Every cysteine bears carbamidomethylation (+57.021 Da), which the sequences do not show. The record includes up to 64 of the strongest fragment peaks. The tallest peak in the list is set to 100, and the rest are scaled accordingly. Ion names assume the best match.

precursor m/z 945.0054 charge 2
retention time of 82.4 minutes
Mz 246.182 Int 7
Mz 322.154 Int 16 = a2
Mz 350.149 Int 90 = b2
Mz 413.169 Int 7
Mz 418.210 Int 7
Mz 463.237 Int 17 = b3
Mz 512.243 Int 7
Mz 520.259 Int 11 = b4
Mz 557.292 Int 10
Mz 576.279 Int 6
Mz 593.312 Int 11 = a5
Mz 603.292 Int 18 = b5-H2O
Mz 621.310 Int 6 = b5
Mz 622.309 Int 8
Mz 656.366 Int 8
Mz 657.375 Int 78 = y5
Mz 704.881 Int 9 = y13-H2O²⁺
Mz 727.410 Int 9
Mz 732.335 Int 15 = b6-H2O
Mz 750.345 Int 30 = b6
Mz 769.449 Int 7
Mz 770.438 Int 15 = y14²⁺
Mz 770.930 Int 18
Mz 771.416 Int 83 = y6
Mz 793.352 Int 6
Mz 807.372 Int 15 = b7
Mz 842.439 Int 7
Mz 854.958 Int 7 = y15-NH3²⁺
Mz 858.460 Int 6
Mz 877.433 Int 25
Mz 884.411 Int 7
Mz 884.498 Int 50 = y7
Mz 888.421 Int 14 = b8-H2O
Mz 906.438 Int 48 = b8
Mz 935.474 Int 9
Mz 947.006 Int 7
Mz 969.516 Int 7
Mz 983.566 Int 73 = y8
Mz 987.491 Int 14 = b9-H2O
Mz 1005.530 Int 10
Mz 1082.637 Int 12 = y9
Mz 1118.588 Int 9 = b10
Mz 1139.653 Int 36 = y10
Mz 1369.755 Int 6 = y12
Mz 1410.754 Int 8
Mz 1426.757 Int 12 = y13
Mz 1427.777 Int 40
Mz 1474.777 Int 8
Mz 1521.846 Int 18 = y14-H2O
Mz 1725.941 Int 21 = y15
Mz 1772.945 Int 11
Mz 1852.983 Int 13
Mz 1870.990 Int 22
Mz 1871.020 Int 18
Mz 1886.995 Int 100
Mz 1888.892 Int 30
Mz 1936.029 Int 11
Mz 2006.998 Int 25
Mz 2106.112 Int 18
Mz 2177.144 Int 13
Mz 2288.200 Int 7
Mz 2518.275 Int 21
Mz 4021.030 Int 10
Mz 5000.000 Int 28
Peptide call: YWIGTEGVVINPWVQK - fairly high, 95%
Modifications: none; Error: +4.2 ppm; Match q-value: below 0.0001; Precursor neutral mass: 1887.996 Da
Probable co-eluting peptide: SINPDEAVAYGAAVQAAILTGDKSEDVK/3 at m/z 944.82, with y2 246.18, y8 877.43, y14 1474.78, y18 1772.95, y21 2106.11, y22 2177.14, y25 2518.28

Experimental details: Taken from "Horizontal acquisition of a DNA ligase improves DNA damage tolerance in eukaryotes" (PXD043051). The sample was obtained from Adineta vaga. Sample conditions: material: whole animal soluble protein extract. Proteolysis was carried out with trypsin. MS/MS acquired on timsTOF Pro.